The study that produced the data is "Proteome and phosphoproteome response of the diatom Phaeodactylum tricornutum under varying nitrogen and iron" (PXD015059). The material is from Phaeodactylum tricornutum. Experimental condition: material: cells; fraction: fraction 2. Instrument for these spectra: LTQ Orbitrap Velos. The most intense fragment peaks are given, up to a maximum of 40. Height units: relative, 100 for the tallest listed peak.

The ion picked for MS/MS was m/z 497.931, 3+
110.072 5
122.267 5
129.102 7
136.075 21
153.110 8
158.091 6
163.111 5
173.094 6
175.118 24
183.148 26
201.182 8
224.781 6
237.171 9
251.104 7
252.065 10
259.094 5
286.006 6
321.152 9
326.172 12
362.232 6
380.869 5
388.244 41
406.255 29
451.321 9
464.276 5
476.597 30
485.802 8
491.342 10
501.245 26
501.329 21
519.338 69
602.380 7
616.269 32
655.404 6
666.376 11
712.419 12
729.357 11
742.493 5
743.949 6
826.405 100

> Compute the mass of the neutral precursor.
Subtract 1.00728 from the m/z and multiply the result by 3: 1490.771 Da.

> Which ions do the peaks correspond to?
175.118: y1, 501.245: y3, 616.269: y4, 729.357: y5, 826.405: y6, 406.255: b1, 519.338: b2, 666.376: b3, 158.091: y1-17, 321.152: y2-17, 501.329: b2-18, 602.380: b3-64, 491.342: a2, 476.597: parent-64^3, 326.172: internal-PID, 136.075: Imm-Y

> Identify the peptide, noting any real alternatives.
(itraq8)-TLM(ox)PIDYYR (confident, 99%)

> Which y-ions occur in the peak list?
y1, y3, y4, y5 and y6.

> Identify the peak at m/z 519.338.
Ion: b2. m/z: 519.338. Corresponds to the first 2 residues (TL), charge 1+.